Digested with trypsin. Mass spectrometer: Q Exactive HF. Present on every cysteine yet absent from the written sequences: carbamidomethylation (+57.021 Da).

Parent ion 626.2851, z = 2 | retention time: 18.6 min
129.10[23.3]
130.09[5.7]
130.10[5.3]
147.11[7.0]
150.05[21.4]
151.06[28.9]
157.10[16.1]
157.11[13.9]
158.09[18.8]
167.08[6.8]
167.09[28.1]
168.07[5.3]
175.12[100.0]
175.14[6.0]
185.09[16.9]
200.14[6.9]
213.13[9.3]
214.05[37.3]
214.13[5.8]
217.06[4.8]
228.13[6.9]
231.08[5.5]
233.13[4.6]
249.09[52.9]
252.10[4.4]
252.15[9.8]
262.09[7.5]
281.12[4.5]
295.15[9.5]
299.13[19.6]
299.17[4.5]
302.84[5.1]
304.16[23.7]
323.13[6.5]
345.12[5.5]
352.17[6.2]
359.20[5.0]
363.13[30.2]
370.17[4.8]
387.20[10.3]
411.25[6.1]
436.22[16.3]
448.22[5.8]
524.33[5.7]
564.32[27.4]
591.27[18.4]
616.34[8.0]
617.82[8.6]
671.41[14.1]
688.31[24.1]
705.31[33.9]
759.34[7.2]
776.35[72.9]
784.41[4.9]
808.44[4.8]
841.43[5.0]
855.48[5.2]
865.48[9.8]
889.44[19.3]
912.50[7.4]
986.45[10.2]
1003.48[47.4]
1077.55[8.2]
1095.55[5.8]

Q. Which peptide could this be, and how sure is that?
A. TM(ox)NLANGTEER
Confidence: confident

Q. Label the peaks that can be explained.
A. 175.12 [y1], 776.35 [y7], 249.09 [b2], 1003.48 [y9], 705.31 [y6], 363.13 [b3], 304.16 [y2], 299.13 [b3-CH4SO], 889.44 [y8], 158.09 [y1-NH3], 591.27 [y5], 185.09 [b2-CH4SO], 436.22 [y8-H2O++], 157.11 [y1-H2O], 986.45 [y9-NH3], 262.09 [int(M(ox)N)], 200.14 [int(NL-CO)], 228.13 [int(NL)], 231.08 [b2-H2O], 345.12 [b3-H2O], 299.17 [int(NLA)]

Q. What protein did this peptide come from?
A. Aerobic respiration control protein ArcA (arcA, B4EY55, Proteus mirabilis), residues 121 to 131.

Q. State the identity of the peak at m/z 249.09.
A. The ion b2 gives the peak at m/z 249.09; it corresponds to the first 2 residues (TM), charge 1+.